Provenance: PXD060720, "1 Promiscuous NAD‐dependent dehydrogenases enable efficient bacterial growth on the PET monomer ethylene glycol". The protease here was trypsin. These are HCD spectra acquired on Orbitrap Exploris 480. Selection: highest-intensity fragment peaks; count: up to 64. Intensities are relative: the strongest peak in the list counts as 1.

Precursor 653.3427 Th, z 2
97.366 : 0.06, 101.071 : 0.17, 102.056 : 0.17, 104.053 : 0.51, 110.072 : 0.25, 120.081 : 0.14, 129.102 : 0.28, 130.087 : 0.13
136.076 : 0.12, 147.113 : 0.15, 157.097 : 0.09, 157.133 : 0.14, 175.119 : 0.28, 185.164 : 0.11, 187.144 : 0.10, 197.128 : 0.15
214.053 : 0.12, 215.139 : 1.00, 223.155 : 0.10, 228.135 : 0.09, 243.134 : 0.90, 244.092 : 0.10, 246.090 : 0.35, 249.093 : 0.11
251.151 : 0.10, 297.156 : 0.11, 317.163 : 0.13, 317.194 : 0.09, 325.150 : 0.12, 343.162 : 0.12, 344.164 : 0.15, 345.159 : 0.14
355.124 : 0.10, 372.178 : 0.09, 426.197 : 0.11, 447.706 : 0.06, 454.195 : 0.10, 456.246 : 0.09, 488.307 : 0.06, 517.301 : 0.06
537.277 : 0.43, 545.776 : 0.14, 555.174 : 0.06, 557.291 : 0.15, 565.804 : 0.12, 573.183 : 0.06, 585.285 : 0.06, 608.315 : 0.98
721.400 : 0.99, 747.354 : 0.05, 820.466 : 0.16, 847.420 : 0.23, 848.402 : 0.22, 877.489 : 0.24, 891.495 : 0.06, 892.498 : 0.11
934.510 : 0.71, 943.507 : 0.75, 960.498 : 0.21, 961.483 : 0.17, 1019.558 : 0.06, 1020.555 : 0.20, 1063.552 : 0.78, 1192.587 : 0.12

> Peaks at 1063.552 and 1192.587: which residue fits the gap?
The peaks are 129.035 apart, matching glutamate (E) with residue mass 129.043.

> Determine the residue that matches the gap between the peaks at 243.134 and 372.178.
Gap of 129.044 observed, consistent with residue mass 129.043 for glutamate (E).

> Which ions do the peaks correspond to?
215.14 [a2], 721.40 [y7], 608.32 [y6], 243.13 [b2], 1063.55 [y11], 934.51 [y10], 537.28 [y5], 175.12 [y1], 129.10 [internal GV-CO], 877.49 [y9], 102.06 [Imm-E], 820.47 [y8], 557.29 [a6], 136.08 [Imm-Y], 1192.59 [y12], 343.16 [internal EGGV], 244.09 [internal EGG], 157.10 [internal GV], 317.19 [y3], 372.18 [b3], 585.29 [b6]

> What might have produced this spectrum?
LEEGGVIAGYAAR, 0.99
Apparently also in the isolation window: GGMVLTNDADIAK, 2+, precursor 652.83. Ions: 147.11 [y1], 246.09 [b3], 345.16 [b4], 517.30 [y5], 847.42 [y8], 960.50 [y9]